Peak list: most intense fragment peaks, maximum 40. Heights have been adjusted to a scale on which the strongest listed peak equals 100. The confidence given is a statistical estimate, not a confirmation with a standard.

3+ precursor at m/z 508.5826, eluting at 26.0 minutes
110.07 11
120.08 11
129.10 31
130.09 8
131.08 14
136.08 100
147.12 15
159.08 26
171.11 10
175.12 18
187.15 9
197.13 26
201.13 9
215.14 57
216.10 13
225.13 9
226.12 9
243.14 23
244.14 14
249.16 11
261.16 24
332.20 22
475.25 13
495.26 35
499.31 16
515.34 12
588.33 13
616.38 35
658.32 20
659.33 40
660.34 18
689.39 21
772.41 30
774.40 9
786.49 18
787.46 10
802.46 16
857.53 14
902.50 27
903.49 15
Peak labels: 110.07 is Imm-H, 136.08 is Imm-Y, 159.08 is a2, 175.12 is y1, 475.25 is y3, 588.33 is y4, 660.34 is y11-18^2, 689.39 is y5, 802.46 is y6
What it could be:
1. EGYAEGDLTLYHR (confidence 80%)
2. other (confidence 20%)
Measured neutral mass: 1522.726 Da

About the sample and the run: Organism of origin: Homo sapiens. Sample conditions: strain: HK-2; material: cells. The proteins were cleaved with trypsin. Fragmentation was carried out by HCD, with Q Exactive as the instrument.